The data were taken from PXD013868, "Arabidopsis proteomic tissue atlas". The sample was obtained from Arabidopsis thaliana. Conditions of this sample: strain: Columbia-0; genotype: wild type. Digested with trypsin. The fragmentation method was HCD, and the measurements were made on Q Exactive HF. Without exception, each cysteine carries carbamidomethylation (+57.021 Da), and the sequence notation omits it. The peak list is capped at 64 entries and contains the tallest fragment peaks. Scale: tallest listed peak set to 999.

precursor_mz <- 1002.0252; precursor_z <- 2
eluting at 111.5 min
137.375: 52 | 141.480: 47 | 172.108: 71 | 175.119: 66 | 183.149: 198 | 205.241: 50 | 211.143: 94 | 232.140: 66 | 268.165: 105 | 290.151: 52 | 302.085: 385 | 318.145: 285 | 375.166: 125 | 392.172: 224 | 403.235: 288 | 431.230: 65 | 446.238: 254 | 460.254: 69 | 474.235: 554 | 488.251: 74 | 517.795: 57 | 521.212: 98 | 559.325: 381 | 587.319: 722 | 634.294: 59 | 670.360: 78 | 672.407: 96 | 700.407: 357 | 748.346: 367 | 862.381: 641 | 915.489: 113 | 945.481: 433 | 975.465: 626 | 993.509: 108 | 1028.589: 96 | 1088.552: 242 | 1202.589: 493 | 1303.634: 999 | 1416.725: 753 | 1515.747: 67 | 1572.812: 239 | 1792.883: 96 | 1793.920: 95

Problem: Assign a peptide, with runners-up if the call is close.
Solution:
* LPGYGVITNIINGGLECGR (almost certain, 99%)

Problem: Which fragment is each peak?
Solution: 175.119 [y1], 232.140 [y2], 392.172 [y3], 521.212 [y4], 634.294 [y5], 748.346 [y7], 862.381 [y8], 975.465 [y9], 1088.552 [y10], 1202.589 [y11], 1303.634 [y12], 1416.725 [y13], 1572.812 [y15], 1792.883 [y17], 945.481 [y18 2+], 211.143 [b2], 268.165 [b3], 431.230 [b4], 488.251 [b5], 587.319 [b6], 700.407 [b7], 915.489 [b9], 1028.589 [b10], 183.149 [a2], 403.235 [a4], 460.254 [a5], 559.325 [a6], 672.407 [a7], 993.509 [parent-NH3 2+], 318.145 [int PGY], 375.166 [int PGYG], 474.235 [int PGYGV]